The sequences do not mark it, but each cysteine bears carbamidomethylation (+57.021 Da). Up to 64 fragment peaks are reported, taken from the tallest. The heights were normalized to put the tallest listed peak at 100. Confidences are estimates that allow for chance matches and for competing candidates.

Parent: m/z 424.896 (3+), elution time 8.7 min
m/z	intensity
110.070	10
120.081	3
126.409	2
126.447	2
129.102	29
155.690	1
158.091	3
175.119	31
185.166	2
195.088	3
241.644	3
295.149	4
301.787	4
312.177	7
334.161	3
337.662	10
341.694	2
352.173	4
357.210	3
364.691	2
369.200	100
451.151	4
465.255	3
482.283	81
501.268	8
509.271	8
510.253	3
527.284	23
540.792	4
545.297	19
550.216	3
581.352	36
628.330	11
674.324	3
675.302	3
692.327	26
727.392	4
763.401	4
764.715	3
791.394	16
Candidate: KLDSTM(+15.99)VIGHR (confidence 0.99)
PTMs: oxidation on M6
Chemical formula: C53H93N17O17S
Calculated monoisotopic mass: 1271.6656 Da
Intensity explained: 84%
Bonds covered: 7 of 10
Protein's organism: Sordaria macrospora
Order taken from the database: K1-D3, S4-T5
Matched peaks:
110.070	10	imm. H
120.081	3	?
126.409	2	?
126.447	2	?
129.102	29	?
155.690	1	?
158.091	3	y1-NH3+
175.119	31	y1+
185.166	2	?
195.088	3	internal-GH
241.644	3	y4++
295.149	4	y2-NH3+
301.787	4	?
312.177	7	y2+
334.161	3	?
337.662	10	b6-H2O++
341.694	2	?
352.173	4	y3-NH3+
357.210	3	b3+
364.691	2	y6++
369.200	100	y3+
451.151	4	internal-DSTM(+15.99)
465.255	3	y4-NH3+
482.283	81	y4+
501.268	8	?
509.271	8	?
510.253	3	?
527.284	23	b5-H2O+
540.792	4	?
545.297	19	b5+
550.216	3	?
581.352	36	y5+
628.330	11	b6-CH4SO+
674.324	3	b6-H2O+
675.302	3	b6-NH3+
692.327	26	b6+
727.392	4	b7-CH4SO+
763.401	4	a7+
764.715	3	?
791.394	16	b7+

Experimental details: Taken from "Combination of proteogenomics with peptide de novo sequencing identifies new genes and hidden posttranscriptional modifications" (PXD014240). Species of origin: Sordaria macrospora. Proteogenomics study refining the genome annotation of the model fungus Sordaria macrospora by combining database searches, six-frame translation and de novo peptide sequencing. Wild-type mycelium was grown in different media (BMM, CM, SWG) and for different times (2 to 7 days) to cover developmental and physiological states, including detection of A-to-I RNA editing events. Conditions of this sample: strain: R19027 (wild type); genotype: wild type; genome: PRJNA391581; material: mycelium; time: 7 days; medium: BMM liquid medium; method: trypsin digestion, pH 8. The enzyme used for digestion was trypsin.